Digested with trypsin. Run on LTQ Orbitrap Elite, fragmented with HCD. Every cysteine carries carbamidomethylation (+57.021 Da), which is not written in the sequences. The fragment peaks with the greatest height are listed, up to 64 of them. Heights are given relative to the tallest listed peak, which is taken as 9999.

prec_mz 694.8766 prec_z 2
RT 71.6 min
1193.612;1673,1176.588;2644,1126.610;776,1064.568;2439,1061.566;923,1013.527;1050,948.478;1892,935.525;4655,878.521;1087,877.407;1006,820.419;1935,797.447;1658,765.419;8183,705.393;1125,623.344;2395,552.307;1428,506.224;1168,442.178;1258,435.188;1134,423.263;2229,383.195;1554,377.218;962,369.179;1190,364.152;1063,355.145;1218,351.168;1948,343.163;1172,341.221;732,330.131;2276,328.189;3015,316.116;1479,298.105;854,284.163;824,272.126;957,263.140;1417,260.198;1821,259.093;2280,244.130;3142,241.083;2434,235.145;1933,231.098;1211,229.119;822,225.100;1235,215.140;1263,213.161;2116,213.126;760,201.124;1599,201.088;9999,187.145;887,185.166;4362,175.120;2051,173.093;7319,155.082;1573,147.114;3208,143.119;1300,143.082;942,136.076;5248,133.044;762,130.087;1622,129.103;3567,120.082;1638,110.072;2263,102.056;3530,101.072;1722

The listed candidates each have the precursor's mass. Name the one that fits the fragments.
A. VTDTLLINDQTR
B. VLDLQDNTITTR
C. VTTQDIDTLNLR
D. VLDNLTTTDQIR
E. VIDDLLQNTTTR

Answer: B
Match counts for b and y ions: 2 for A, 9 for B, 2 for C, 5 for D and 7 for E.

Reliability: high
Matched peaks: {"101.072": "Q immonium", "175.120": "y1+", "185.166": "a2+", "213.161": "b2+", "328.189": "b3+", "377.218": "y3+", "423.263": "b4-H2O+", "552.307": "b5-NH3+", "705.393": "y6+", "820.419": "y7+", "948.478": "y8+", "1061.566": "y9+", "1176.588": "y10+"}